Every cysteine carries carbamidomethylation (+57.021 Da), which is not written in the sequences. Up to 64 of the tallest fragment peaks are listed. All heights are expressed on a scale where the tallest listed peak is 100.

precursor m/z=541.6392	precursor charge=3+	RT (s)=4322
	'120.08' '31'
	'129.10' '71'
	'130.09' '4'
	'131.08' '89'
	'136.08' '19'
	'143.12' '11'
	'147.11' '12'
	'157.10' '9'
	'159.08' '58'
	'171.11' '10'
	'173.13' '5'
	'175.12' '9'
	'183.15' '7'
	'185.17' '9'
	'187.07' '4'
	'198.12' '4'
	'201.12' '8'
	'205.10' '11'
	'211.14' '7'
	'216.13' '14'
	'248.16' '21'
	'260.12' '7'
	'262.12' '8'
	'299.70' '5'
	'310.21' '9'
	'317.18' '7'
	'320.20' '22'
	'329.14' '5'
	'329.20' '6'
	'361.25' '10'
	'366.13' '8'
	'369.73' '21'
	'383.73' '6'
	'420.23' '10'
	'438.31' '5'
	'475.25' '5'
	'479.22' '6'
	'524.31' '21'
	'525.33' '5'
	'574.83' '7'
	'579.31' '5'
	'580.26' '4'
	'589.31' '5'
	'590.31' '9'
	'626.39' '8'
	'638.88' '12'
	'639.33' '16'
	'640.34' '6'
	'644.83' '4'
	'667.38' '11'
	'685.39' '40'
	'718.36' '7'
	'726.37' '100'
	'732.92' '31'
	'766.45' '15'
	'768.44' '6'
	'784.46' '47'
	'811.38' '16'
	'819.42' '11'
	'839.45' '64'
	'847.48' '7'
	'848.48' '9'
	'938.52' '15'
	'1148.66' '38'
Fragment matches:
m/z 129.10: y1-H2O
m/z 130.09: y1-NH3
m/z 131.08: a2
m/z 136.08: Y immonium
m/z 147.11: y1
m/z 159.08: b2
m/z 173.13: internal-IS-CO
m/z 183.15: internal-PI-CO
m/z 198.12: internal-SK-H2O
m/z 201.12: internal-IS
m/z 211.14: internal-PI
m/z 216.13: internal-SK
m/z 248.16: y2
m/z 260.12: b3
m/z 310.21: internal-PIV
m/z 317.18: internal-TSK
m/z 329.14: b4-H2O
m/z 361.25: y3
m/z 366.13: internal-SDY
m/z 383.73: b8-H2O²⁺
m/z 420.23: y7²⁺
m/z 438.31: internal-KPIV
m/z 475.25: b5
m/z 479.22: internal-ISDY
m/z 524.31: y4
m/z 574.83: y10²⁺
m/z 638.88: y11²⁺
m/z 667.38: b7-H2O
m/z 685.39: b7
m/z 726.37: y6
m/z 732.92: y13²⁺
m/z 766.45: b8-H2O
m/z 768.44: y14²⁺
m/z 784.46: b8
m/z 839.45: y7
m/z 938.52: y8
m/z 1148.66: y10
Best match: SATSKPIVISDYLTK
P(correct): 99%
Alternative assignments: -
Mods: none | Monoisotopic mass: 1621.8927 Da | Bonds covered: 12 of 14 | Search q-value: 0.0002 | Source protein: Pat-12 (WBGene00107396, A0A2A6C955) | Location: 176-190 | Order not shown by the fragments: P6-I7, S10-D11

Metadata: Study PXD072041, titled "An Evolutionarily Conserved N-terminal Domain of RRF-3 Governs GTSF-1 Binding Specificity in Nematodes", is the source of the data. The study covers Caenorhabditis briggsae and Pristionchus pacificus. Recorded for this sample: material: whole animals (gravid adults); genotype: wild type; treatment: IgG control (rabbit IgG); time: adult; extract: immunoprecipitation. Proteolysis was carried out with trypsin. Fragment spectra were generated by HCD and measured on Q Exactive Plus.